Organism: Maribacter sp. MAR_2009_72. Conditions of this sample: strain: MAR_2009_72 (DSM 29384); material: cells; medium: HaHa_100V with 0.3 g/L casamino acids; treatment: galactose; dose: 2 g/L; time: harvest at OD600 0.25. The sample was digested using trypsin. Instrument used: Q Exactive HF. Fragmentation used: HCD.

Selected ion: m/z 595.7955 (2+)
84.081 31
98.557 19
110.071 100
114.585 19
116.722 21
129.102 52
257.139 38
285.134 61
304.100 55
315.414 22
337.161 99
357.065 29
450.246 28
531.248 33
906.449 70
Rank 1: HFAAVSTNSEK (prob. 60%)
Observed mass: 1189.576 Da
Assignments:
84.081	imm. K-NH3
110.071	imm. H
129.102	y(1)-H2O
257.139	a(2)
285.134	b(2)
906.449	y(9)